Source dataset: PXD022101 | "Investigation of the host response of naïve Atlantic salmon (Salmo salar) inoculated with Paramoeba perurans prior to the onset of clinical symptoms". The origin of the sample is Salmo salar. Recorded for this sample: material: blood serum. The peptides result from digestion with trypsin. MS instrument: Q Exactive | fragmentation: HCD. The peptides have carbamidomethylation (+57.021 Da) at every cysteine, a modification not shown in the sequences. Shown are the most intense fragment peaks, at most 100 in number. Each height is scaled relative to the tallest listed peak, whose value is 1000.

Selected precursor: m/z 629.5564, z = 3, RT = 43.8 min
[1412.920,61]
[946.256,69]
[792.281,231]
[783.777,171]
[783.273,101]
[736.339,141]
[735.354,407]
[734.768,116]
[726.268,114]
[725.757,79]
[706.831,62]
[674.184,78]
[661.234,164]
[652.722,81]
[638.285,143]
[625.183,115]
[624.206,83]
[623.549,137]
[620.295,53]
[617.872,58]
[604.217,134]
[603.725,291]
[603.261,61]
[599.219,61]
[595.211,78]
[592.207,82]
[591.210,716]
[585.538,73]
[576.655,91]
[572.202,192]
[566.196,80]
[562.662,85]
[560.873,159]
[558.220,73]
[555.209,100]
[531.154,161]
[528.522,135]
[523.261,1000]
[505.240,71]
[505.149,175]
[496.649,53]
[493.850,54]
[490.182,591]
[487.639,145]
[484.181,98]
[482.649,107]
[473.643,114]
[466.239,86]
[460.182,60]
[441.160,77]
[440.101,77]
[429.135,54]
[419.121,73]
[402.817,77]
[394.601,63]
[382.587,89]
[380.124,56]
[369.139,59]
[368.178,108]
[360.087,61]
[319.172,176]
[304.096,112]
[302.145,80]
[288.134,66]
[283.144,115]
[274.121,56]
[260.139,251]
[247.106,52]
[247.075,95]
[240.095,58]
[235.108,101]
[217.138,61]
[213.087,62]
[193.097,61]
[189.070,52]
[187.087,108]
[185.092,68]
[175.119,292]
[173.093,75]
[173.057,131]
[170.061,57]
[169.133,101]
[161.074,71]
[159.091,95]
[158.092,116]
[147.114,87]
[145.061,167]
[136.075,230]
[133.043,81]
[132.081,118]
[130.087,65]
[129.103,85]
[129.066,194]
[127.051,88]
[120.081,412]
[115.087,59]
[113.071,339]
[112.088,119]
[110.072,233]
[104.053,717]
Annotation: y1+ (175.119), y3+ (319.172), y4+ (466.239), y5+ (523.261), y6+ (638.285), y7+ (735.354), y7++ (368.178), y11++ (661.234), y12++ (734.768), y13++ (792.281), y14+++ (572.202), y15+++ (591.210), b2+ (173.057), b3+ (304.096), b4+ (419.121), b5+ (566.196), y1-NH3+ (158.092), y3-NH3+ (302.145), y11-NH3++ (652.722), y12-H2O++ (725.757), y12-NH3++ (726.268), y13-H2O++ (783.273), y13-NH3++ (783.777), a2+ (145.061), prec-H2O+++ (623.549), imm(M) (104.053), imm(R-NH3) (112.088), imm(F) (120.081), imm(C(cam)) (133.043)
Candidates, best first:
* DGMDFDCLCPDGFSGR and a potassium ion in place of a proton (+37.956 Da), position not fixed by the fragments: 90%
Protein: trypsin (habp2, A0A1S3N3C0) | Position in protein: 174-189 | Precursor neutral mass: 1885.647 Da